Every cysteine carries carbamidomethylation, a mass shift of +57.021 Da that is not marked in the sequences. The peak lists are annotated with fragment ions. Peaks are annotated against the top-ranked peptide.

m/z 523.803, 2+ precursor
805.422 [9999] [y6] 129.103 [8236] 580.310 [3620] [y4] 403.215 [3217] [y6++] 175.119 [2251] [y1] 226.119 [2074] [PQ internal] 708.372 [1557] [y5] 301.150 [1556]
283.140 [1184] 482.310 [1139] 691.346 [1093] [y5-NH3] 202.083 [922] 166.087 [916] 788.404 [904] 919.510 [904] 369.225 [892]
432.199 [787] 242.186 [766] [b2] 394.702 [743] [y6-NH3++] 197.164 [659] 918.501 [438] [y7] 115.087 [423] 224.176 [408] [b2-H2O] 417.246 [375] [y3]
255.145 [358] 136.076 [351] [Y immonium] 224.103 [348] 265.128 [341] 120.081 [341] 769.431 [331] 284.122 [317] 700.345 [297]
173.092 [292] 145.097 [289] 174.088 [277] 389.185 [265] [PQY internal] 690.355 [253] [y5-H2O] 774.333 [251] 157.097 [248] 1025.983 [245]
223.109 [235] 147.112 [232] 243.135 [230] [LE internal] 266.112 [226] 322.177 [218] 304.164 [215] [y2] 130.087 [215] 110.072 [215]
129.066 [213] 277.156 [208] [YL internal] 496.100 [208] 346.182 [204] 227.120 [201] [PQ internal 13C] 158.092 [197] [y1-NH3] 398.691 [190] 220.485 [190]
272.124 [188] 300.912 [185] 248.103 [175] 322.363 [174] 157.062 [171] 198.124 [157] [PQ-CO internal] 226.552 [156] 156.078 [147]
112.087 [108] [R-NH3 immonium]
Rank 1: KLPQYLER
Reliability: 99%
Modified residues: none | Molecular formula: C48H79N13O13 | Calculated monoisotopic mass: 1045.5920 Da | Share of listed intensity explained: 52% | Cleavages seen: 7 of 7 | Protein's organism: Homo sapiens | Measured neutral mass: 1045.591 Da | Stretches of unproven order: none

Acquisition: Species sampled: Homo sapiens. Precursors were fragmented using HCD.